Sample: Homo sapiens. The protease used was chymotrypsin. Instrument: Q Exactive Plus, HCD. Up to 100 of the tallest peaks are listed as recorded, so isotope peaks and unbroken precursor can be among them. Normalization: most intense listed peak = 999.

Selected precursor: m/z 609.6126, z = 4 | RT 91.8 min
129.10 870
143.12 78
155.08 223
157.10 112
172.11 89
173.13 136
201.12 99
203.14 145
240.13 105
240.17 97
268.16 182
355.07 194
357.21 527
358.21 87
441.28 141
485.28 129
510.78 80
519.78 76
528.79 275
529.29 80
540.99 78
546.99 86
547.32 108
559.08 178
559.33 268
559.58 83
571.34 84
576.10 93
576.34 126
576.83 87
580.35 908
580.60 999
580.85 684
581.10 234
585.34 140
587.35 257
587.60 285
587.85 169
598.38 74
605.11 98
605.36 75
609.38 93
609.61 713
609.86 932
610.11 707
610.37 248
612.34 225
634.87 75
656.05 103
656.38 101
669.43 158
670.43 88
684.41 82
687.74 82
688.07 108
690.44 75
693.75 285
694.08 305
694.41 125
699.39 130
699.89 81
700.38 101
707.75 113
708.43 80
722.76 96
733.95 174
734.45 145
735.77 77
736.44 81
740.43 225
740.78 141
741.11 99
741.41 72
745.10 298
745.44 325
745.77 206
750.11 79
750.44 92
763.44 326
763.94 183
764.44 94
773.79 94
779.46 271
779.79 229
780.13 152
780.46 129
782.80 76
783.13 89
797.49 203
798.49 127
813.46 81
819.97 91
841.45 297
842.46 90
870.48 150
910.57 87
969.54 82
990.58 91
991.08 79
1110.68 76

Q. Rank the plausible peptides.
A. VGIARDQTKSIVEKIQAKLPGIA
Match probability: 0.99

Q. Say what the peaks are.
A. a2 129.10; internal PG 155.08; b2 157.10; internal SI-CO 173.13; internal SI 201.12; y2 203.14; internal LPG 268.16; y4 357.21; y4 iso1 358.21; internal KIQA 441.28; b9(2+) 485.28; b10(2+) 528.79; b10(2+) iso1 529.29; b15(3+) 546.99; b15(3+) iso1 547.32; b11(2+) 585.34; precursor-H2O(4+) 605.11; precursor-NH3(4+) 605.36; precursor(4+) 609.61; precursor(4+) iso1 609.86; precursor(4+) iso2 610.11; precursor(4+) iso3 610.37; b6 612.34; b12(2+) 634.87; b18(3+) 656.05; b18(3+) iso1 656.38; y7 669.43; y7 iso1 670.43; y13(2+) 690.44; b19(3+) 693.75; b19(3+) iso1 694.08; b19(3+) iso2 694.41; b13(2+) 699.39; b13(2+) iso1 699.89; y20(3+) 722.76; y14(2+) 733.95; y14(2+) iso1 734.45; b21(3+) 745.10; b21(3+) iso1 745.44; b21(3+) iso2 745.77; b14(2+) 763.44; b14(2+) iso1 763.94; b14(2+) iso2 764.44; y22(3+) 779.46; y22(3+) iso1 779.79; y22(3+) iso2 780.13; y22(3+) iso3 780.46; b22(3+) 782.80; b22(3+) iso1 783.13; y8 797.49; y8 iso1 798.49; a8 813.46; b15(2+) 819.97; b8 841.45; b8 iso1 842.46; y9 910.57; b9 969.54

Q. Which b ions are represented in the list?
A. b2, b6, b8, b9, b10, b11, b12, b13, b14, b15, b18, b19, b21 and b22.

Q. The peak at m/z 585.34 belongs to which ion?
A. Peak m/z 585.34 -> b11(2+): the first 11 residues (VGIARDQTKSI), charge 2+.

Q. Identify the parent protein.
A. Reticulon-3 (RTN3, O95197), residues 1005 to 1027.